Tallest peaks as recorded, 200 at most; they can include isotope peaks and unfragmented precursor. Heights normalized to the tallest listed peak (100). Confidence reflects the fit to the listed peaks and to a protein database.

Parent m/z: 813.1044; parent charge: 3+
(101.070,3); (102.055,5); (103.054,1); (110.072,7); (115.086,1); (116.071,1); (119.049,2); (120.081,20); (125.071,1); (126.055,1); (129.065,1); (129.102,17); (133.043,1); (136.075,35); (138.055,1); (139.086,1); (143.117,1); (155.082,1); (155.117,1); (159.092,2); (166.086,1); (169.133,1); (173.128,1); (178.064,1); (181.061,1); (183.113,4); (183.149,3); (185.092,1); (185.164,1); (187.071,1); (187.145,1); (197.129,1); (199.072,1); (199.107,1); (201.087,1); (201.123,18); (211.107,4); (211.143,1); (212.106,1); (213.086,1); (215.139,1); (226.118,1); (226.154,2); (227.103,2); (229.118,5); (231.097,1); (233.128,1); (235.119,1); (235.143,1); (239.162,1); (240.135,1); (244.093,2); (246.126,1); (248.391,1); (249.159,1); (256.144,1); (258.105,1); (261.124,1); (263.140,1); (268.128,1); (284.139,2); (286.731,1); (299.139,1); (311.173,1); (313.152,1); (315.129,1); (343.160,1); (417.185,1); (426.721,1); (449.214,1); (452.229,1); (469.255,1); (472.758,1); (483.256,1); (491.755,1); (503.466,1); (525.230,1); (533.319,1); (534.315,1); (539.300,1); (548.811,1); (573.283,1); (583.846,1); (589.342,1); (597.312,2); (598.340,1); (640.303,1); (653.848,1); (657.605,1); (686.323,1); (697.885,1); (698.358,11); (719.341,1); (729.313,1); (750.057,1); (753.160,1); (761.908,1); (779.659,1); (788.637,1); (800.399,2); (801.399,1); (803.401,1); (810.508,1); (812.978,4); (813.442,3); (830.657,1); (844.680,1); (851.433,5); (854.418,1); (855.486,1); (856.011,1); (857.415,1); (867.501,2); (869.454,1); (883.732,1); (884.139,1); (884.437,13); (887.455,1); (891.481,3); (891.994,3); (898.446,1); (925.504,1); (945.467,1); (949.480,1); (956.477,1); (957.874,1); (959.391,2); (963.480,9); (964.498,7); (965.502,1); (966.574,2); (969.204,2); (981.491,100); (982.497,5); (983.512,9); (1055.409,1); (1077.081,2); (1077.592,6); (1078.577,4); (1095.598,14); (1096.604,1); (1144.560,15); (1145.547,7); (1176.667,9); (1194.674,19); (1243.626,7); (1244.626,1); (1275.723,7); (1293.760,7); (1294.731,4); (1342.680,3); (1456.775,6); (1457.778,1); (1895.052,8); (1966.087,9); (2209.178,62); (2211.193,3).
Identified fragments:
  166.086 y1
  313.152 y2
  469.255 y3
  597.312 y4
  698.358 y5
  884.437 y6
  981.491 y7
  1144.560 y8
  1243.626 y9
  1342.680 y10
  891.481 y14(2+)
  1895.052 y15
  1966.087 y16
  2209.178 y19
  229.118 b2
  343.160 b4
  869.454 b9
  1095.598 b11
  1194.674 b12
  1293.760 b13
  452.229 y3-NH3
  963.480 y7-H2O
  211.107 b2-H2O
  268.128 b3-H2O
  525.230 b6-H2O
  851.433 b9-H2O
  964.498 b10-H2O
  483.256 b10-NH3(2+)
  1077.592 b11-H2O
  1078.577 b11-NH3
  539.300 b11-H2O(2+)
  1176.667 b12-H2O
  1275.723 b13-H2O
  102.055 a1
  201.123 a2
  187.071 internal-GE
  201.087 internal-EA
  233.128 internal-YP-CO
  235.143 internal-VY-CO
  244.093 internal-GGE
  256.144 internal-PW-CO
  258.105 internal-GEA
  261.124 internal-YP
  263.140 internal-VY
  284.139 internal-PW
  315.129 internal-GGEA
  101.070 imm Q
  120.081 imm F
  136.075 imm Y
  159.092 imm W
  965.502 b10-H2O isotope
  982.497 y7 isotope
  1096.604 b11 isotope
  1244.626 y9 isotope
Candidate peptides: {"EVGGEALGRLLVVYPWTQRFF": "99%"}
Modified residues: none | Chemical formula: C116H173N29O29 | Monoisotopic mass: 2436.2954 Da | Precursor mass error: -1.7 ppm | Matched intensity: 74% | Backbone bonds with an ion: 16 of 20 | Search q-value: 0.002 | Precursor neutral mass: 2436.291 Da | Order taken from the database: E1-V2, G8-R9

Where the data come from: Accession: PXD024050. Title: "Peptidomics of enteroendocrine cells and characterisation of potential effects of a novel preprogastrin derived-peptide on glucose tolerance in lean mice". Source organism: Mus musculus. Undigested sample; no protease applied. Data were collected on Q Exactive.